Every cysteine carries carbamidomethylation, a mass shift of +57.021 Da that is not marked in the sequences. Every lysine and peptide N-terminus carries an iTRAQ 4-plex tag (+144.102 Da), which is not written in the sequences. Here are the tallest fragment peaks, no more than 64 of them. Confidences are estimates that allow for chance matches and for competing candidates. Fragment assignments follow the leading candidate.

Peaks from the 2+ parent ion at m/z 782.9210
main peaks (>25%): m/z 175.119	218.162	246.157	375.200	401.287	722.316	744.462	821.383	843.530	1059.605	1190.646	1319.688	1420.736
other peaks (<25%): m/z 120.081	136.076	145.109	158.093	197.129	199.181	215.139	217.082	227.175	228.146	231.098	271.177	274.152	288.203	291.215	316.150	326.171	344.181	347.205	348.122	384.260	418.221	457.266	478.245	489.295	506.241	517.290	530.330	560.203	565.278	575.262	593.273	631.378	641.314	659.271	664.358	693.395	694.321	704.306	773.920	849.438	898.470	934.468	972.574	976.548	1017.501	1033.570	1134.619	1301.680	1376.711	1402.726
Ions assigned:
mz,ion
175.119,y1
1059.605,y9
722.316,b5
375.200,b2
1190.646,y10
1319.688,y11
218.162,a1
821.383,b6
843.530,y7
246.157,b1
744.462,y6
401.287,y3
506.241,b3
972.574,y8
145.109,tag ion
271.177,y2-17
631.378,y5
704.306,b5-18
347.205,a2
593.273,b4
575.262,b4-18
478.245,a3
344.181,internal-LTE
530.330,y4
934.468,b7
231.098,internal-TE
288.203,y2
316.150,internal-SEV
158.093,y1-17
197.129,internal-LT-18
1017.501,b8-18
1301.680,y11-18
326.171,internal-LTE-18
773.920,parent-18^2+
384.260,y3-17
694.321,a5
348.122,internal-EMS
217.082,internal-SE
215.139,internal-LT
199.181,internal-IL-28
227.175,internal-IL
457.266,internal-LTEI
565.278,a4
Match: TEMSEVLTEILR
Conf.: very high
Monoisotopic mass: 1563.8300 Da
Intensity explained: 77%
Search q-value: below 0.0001
Precursor neutral mass: 1563.827 Da
Residues the ladder does not order: none

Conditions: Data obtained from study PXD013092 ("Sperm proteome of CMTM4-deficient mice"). Species sampled: Mus musculus. Sample conditions: material: sperm; itraq mix: Cmtm4 knockout and wild type. Proteolysis: trypsin. The measurements were made on Q Exactive.